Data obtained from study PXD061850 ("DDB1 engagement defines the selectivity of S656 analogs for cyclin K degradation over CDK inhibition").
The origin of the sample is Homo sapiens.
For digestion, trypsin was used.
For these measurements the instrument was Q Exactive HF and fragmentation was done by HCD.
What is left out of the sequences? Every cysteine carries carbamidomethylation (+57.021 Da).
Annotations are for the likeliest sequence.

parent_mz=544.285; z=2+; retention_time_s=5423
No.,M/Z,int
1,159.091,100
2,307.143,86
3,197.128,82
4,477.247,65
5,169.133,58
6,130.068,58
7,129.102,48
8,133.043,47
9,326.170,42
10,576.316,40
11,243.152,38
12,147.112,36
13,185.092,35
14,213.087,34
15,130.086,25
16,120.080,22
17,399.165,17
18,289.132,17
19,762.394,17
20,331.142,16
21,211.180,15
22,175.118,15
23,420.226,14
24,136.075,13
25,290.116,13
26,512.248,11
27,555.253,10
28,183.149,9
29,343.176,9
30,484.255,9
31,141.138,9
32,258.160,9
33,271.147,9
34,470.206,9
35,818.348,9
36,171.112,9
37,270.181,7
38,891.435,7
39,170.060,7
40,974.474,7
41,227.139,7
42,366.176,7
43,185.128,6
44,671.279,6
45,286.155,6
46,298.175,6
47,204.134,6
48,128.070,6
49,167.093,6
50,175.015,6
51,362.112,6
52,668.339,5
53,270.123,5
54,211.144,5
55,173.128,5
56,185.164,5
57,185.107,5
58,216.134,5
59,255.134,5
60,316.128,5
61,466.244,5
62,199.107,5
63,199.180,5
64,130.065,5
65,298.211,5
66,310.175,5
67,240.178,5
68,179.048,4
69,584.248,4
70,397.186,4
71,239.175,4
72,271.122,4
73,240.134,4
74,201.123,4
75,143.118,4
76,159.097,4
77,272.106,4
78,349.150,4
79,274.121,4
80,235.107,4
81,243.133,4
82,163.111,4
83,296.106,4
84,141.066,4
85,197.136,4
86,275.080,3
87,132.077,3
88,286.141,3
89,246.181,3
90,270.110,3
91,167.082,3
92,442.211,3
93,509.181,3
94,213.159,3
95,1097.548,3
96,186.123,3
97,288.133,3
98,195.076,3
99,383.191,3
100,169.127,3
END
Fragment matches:
159.091: imm. W
307.143: y2
197.128: b2
477.247: y4
169.133: a2
129.102: y1-H2O
133.043: imm. C(cam)
326.170: b3
576.316: y5
147.112: y1
130.086: y1-NH3
289.132: y2-H2O
762.394: y6
331.142: internal-GLC
420.226: y3
290.116: y2-NH3
512.248: b4
343.176: internal-WVG
484.255: a4
258.160: internal-WV-CO
171.112: internal-GL
270.181: internal-VGL
891.435: y7
286.155: internal-WV
298.175: a3
668.339: b6
316.128: internal-EW
143.118: internal-GL-CO
274.121: internal-LC
288.133: internal-EW-CO
Putative peptide: (+26.02)-LGEWVGLCK
Est. probability: 85%
Alternative assignments: none
Matched intensity: 59% | Bond coverage: 7 of 8 | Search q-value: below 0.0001 | Protein's organism: Homo sapiens | Stretches of unproven order: L1-G2